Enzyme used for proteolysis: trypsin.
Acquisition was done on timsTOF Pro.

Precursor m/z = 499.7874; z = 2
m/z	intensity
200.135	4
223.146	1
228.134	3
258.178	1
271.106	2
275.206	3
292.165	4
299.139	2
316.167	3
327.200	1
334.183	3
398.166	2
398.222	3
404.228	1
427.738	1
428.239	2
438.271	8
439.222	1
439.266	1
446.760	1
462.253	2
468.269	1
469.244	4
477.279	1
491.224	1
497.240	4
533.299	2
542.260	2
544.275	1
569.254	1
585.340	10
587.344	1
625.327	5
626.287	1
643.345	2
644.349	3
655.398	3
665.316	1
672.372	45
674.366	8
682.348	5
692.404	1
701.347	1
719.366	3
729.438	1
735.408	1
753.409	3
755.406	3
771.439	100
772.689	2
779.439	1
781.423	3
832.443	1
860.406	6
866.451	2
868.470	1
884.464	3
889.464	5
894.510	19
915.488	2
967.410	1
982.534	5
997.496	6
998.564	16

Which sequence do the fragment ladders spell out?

From precursor m/z 499.7874 and charge 2+, the neutral mass comes to 997.560 Da.

y-ion ladder, read starting at the C-terminus, from H2O plus a proton (19.018):
y2 275.206: +256.188 = a mass that would fit K + K
y3 438.271: +163.065 = Y
y4 585.340: +147.069 = F
y5 672.372: +87.032 = S
y6 771.439: +99.067 = V
From the last y ion up to MH+: 227.13 = perhaps A + R, or L/I + N, or Q + V (order unknown)

b series from the N-terminal end, starting value H+ (1.007):
b2 228.134: +227.127 = perhaps A + R, or L/I + N, or Q + V (order unknown)
b3 327.200: +99.066 = V

So far the sequence reads [gap 227.127]VSFY[gap 256.188], with masses in place of the unread parts.

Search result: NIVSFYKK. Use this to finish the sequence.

227.127: NI, 227.127 by calculation
256.188: KK, 256.190 by calculation
Whole peptide: calculated 997.560 Da, measured 997.560.

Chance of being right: 99%
Assigned peaks: 228.134 b2, 258.178 y2-NH3, 275.206 y2, 292.165 int YK, 327.200 b3, 438.271 y3, 497.240 int VSFY, 544.275 b5-NH3, 585.340 y4, 672.372 y5, 771.439 y6, 998.564 parent